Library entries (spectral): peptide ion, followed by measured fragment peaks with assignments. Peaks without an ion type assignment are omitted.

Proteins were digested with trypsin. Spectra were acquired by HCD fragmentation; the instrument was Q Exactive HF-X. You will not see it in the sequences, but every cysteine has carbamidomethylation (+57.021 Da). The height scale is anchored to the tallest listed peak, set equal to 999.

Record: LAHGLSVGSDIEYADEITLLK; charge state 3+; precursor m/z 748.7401
102.057 = 126 = Imm-E
110.073 = 47 = Imm-H
129.104 = 127 = y1-H2O
130.088 = 83 = y1-NH3
136.078 = 608 = Imm-Y
147.115 = 218 = y1
173.130 = 73 = internal-LS-CO
187.146 = 60 = y3^2+
197.131 = 46 = internal-IT-H2O
201.126 = 113 = internal-LS
207.116 = 69 = internal-YA-CO
215.142 = 274 = internal-IT
229.121 = 50 = internal-DI
235.111 = 50 = internal-YA
243.137 = 201 = internal-IE
245.080 = 45 = internal-DE
260.200 = 99 = y2
358.163 = 59 = internal-DIE
373.285 = 103 = y3
460.240 = 71 = b10-H2O^2+
469.246 = 288 = b10^2+
474.335 = 197 = y4
492.300 = 112 = b5
525.784 = 46 = b11^2+
579.336 = 81 = b6
587.422 = 85 = y5
590.311 = 63 = b12^2+
660.394 = 125 = b7-H2O
678.404 = 126 = b7
716.464 = 104 = y6
735.417 = 62 = b8
822.449 = 56 = b9
831.492 = 336 = y7
902.531 = 445 = y8
919.473 = 93 = b10-H2O
937.489 = 999 = b10
1050.573 = 190 = b11
1065.597 = 407 = y9
1176.622 = 45 = y10-H2O
1179.615 = 280 = b12
1194.638 = 251 = y10
Certainty: very high, 99%

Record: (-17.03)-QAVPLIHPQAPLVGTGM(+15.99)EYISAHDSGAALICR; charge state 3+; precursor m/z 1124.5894
110.073 = 160 = Imm-H
136.078 = 99 = Imm-Y
175.122 = 121 = y1
183.152 = 111 = internal-PL-CO
211.147 = 75 = internal-PL
324.233 = 105 = internal-PLI
335.154 = 159 = y2
379.205 = 185 = b4
448.239 = 114 = y3
461.293 = 69 = internal-PLIH
464.293 = 156 = a5
492.288 = 512 = b5
550.277 = 306 = y10^2+
561.325 = 96 = y4
585.795 = 80 = y11^2+
605.374 = 223 = b6
629.311 = 238 = y12^2+
632.363 = 88 = y5
685.853 = 70 = y13^2+
714.440 = 104 = a7
742.435 = 695 = b7
760.421 = 104 = y7
767.391 = 124 = y14^2+
847.458 = 330 = y8
962.483 = 312 = y9
967.548 = 85 = b9
1012.972 = 161 = y19^2+
1030.864 = 258 = y29^3+
1038.592 = 262 = b10
1099.547 = 362 = y10
1101.574 = 96 = b21^2+
1103.246 = 999 = p-CH4SO^3+
1118.576 = 119 = p-H2O^3+
1118.908 = 272 = p-NH3^3+
1167.581 = 166 = y22^2+
1170.588 = 163 = y11
1203.092 = 64 = y23^2+
1205.640 = 91 = b23^2+
1248.721 = 177 = b12
1257.616 = 493 = y12
1263.144 = 95 = b24^2+
1283.660 = 258 = y25-CH4SO^2+
1306.659 = 76 = b25^2+
1307.142 = 78 = y25-NH3^2+
1315.649 = 691 = y25^2+
1347.801 = 316 = b13
1352.687 = 116 = y13-H2O
1370.704 = 168 = y13
1375.174 = 79 = y26-H2O^2+
1384.190 = 184 = y26^2+
1404.814 = 83 = b14
1533.761 = 117 = y14
Certainty: high, 90%

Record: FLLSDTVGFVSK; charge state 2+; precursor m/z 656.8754
120.083 = 661 = Imm-F
129.104 = 86 = y1-H2O
130.088 = 53 = y1-NH3
147.115 = 125 = y1
216.139 = 36 = y2-H2O
233.168 = 999 = a2
234.148 = 219 = y2
258.148 = 36 = internal-TVG
261.163 = 693 = b2
333.221 = 71 = y3
374.249 = 43 = b3
461.279 = 152 = b4
537.311 = 161 = y5
636.381 = 103 = y6
737.430 = 105 = y7
852.458 = 158 = y8
921.483 = 31 = y9-H2O
939.490 = 450 = y9
1034.570 = 43 = y10-H2O
1035.552 = 30 = y10-NH3
1052.576 = 499 = y10
Certainty: high, 90%

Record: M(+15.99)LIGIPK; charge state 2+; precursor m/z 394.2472
101.109 = 18 = Imm-K
129.104 = 171 = y1-H2O
130.088 = 49 = y1-NH3
147.115 = 151 = y1
197.131 = 40 = b2-CH4SO
226.158 = 184 = y2-H2O
227.142 = 13 = y2-NH3
233.135 = 473 = a2
244.169 = 999 = y2
261.131 = 148 = b2
264.184 = 17 = y5^2+
284.200 = 28 = internal-LIG
310.217 = 41 = b3-CH4SO
357.253 = 24 = y3
362.246 = 491 = p-CH4SO^2+
367.238 = 58 = b4-CH4SO
374.215 = 110 = b3
414.276 = 249 = y4
431.237 = 54 = b4
480.324 = 198 = b5-CH4SO
516.325 = 25 = a5
527.362 = 289 = y5
544.323 = 15 = b5
640.449 = 60 = y6
Certainty: very high, 99%